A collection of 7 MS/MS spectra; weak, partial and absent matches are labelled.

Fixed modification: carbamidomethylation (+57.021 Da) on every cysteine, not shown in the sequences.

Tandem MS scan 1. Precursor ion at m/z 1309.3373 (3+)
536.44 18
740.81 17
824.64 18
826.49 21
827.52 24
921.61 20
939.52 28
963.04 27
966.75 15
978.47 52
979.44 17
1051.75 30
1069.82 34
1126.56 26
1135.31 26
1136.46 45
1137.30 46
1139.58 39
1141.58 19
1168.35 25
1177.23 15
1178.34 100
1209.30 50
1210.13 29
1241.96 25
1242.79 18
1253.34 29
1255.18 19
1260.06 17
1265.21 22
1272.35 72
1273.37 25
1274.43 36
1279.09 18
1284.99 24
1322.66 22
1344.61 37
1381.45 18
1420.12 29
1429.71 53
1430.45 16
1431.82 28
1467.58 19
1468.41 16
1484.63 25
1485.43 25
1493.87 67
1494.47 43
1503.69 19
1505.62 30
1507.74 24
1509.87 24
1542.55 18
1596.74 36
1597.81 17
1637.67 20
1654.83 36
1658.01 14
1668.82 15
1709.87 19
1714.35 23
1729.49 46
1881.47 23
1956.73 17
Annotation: 824.64 y8; 978.47 y10; 1141.58 y11; 740.81 y14++; 963.04 y18++; 1135.31 y21++; 1209.30 y22++; 826.49 b8; 939.52 b9; 1507.74 b14; 1654.83 b15; 1126.56 y21-H2O++; 1420.12 y26-H2O++; 921.61 y9 or b9-H2O; 979.44 y10 M+1
Match: LAGLNPFLIQPLTEFPM[+15.9949]TSELDPLEYGPSTSTITSK picked at isotope +2
Confidence: 90%

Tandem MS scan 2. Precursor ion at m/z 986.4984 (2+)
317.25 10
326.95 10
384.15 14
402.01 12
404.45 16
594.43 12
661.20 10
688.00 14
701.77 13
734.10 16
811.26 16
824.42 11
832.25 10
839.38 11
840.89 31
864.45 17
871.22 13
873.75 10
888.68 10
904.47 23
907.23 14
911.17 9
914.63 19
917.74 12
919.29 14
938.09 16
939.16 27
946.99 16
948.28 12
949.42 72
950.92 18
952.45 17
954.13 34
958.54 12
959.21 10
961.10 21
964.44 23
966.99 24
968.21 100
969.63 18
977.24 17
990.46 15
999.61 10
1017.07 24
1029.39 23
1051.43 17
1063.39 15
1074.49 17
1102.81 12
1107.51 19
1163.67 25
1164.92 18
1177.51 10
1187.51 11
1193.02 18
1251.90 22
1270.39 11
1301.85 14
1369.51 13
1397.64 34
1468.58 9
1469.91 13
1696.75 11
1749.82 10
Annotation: 317.25 y3; 404.45 y4; 864.45 y8; 1163.67 y11; 1397.64 y13; 661.20 b6; 1107.51 b10; 1270.39 b11; 1369.51 b12; 1468.58 b13; 1749.82 b16-H2O; 977.24 precursor-H2O++
Match: MAELESM[+15.9949]GLEYVVVSIGK picked at isotope +1
Confidence: 85%
Close rivals: none of these (confidence 15%)

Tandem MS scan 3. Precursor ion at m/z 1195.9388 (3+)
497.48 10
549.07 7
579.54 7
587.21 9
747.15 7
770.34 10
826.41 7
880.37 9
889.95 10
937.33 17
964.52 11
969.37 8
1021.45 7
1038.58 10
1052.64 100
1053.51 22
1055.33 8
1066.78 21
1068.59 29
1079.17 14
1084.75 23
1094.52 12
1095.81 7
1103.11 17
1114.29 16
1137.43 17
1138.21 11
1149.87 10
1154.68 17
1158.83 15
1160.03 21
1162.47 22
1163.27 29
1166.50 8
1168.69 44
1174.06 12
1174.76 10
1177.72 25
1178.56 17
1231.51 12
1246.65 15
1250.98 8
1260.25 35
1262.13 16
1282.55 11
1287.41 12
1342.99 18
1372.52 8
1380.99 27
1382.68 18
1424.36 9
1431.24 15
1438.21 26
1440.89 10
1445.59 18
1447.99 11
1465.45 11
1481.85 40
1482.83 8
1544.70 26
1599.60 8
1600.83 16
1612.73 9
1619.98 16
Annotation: 1600.83 y15; 1052.64 y19++; 1166.50 y21++; 1544.70 y28++; 1068.59 b10; 1382.68 b13; 1481.85 b14; 1260.25 b23++; 1619.98 b30++; 579.54 b6-H2O; 1380.99 y25++ or b26-H2O++; 1438.21 y26++ or b27++; 1482.83 b14 M+1
Match: TLAVIVLDGWGEQVPDQYNAIHVASTPTM[+15.9949]DSLK picked at isotope +1
Confidence: 75%
Close rivals: none of these (confidence 25%)

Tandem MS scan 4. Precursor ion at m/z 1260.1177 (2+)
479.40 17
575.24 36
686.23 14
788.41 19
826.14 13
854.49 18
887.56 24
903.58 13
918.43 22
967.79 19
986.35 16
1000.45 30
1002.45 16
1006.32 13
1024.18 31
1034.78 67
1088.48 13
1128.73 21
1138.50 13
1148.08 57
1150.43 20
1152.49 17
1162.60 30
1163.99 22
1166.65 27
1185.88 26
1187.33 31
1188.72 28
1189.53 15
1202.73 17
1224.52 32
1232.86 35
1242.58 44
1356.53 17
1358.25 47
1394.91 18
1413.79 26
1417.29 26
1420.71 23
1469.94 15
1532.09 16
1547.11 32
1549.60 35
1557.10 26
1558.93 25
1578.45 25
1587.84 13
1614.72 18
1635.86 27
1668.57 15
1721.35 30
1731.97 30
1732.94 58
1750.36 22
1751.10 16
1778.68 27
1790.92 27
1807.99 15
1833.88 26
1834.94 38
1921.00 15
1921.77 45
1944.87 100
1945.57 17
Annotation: 575.24 y5; 788.41 y7; 887.56 y8; 1000.45 y9; 1420.71 y13; 1635.86 y15; 1833.88 y17; 1921.00 y18; 1224.52 y23++; 686.23 b7; 1731.97 b17; 1944.87 b19; 1138.50 b12-H2O; 1614.72 b16-H2O
Match: AVLESVSPTSQGDM[+15.9949]TLVNVDLGDR
Confidence: 90%

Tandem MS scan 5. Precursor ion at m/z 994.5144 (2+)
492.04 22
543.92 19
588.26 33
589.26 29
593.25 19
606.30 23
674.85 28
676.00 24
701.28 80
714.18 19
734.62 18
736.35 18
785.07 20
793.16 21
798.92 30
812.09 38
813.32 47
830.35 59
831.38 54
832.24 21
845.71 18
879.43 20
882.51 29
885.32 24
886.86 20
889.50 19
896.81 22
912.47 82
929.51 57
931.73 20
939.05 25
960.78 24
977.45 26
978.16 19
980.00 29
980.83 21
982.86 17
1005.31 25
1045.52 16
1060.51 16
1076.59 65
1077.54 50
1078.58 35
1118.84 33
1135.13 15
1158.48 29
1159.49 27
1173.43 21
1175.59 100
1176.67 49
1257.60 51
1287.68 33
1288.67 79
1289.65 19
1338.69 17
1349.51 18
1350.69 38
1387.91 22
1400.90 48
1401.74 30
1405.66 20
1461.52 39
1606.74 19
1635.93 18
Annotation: 588.26 y6; 701.28 y7; 830.35 y8; 929.51 y9; 1076.59 y10; 1175.59 y11; 1288.67 y12; 813.32 b8; 912.47 b9; 1158.48 b11; 1287.68 b12; 1077.54 y10 M+1; 1159.49 b11 M+1; 1176.67 y11 M+1; 1289.65 y12 M+1
Match: AVDELGDIVFVELPEAGSK
Confidence: 90%

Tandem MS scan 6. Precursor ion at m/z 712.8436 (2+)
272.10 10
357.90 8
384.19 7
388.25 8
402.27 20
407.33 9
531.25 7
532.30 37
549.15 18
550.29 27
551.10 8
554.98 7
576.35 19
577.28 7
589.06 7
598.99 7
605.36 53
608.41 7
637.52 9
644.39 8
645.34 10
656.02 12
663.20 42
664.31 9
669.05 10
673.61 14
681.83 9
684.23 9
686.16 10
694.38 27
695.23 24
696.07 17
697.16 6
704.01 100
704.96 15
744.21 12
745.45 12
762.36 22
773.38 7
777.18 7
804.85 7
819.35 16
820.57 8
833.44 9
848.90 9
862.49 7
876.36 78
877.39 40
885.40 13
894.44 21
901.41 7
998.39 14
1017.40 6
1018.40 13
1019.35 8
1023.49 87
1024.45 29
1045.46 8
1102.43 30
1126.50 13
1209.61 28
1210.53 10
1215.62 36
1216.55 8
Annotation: 576.35 y5; 663.20 y6; 819.35 y8; 876.36 y9; 1023.49 y10; 1209.61 y11; 605.36 y11++; 656.02 y12++; 402.27 b3; 549.15 b4; 384.19 b3-H2O; 531.25 b4-H2O; 532.30 b4-NH3; 589.06 b5-NH3; 1017.40 b10-H2O; 1018.40 b10-NH3; 645.34 b6-H2O or y6-H2O; 744.21 b7-H2O or y7-H2O; 762.36 y7 or b7; 704.01 precursor-H2O++; 577.28 y5 M+1; 664.31 y6 M+1; 877.39 y9 M+1; 1019.35 b10-NH3 M+1; 1024.45 y10 M+1; 1210.53 y11 M+1
Match: NTWFGGVSSVQDK
Confidence: 99%

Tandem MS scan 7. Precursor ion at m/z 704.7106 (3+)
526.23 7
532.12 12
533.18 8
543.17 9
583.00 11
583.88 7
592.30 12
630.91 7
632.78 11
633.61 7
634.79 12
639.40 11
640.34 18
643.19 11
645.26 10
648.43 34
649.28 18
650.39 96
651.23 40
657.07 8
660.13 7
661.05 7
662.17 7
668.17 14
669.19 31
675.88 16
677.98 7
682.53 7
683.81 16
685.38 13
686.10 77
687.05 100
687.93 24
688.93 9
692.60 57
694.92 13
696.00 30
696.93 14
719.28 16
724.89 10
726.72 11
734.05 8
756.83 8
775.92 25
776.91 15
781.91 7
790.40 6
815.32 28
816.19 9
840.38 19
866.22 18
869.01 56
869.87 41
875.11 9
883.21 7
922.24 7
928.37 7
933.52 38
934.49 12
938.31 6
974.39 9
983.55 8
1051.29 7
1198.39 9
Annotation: 532.12 y4; 645.26 y5; 928.37 y8; 675.88 y12++; 726.72 y13++; 775.92 y14++; 840.38 y15++; 869.01 y16++; 660.13 b7; 592.30 b12++; 734.05 b15++; 790.40 b16++; 685.38 y6-NH3; 543.17 b6-H2O; 724.89 b15-H2O++; 933.52 y17++ or b10
Match: SGTEGEVTATHLLLGIWAQK picked at isotope +1
Confidence: 99%

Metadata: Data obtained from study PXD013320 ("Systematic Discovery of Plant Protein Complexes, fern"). The biological material was derived from Ceratopteris richardii. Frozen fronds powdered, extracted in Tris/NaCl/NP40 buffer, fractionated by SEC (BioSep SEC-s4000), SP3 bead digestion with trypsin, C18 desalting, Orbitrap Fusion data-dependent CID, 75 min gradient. Proteins were digested with trypsin. The peptides were measured on Orbitrap Fusion. Fragments were measured at unit resolution, so match them within 0.5 m/z.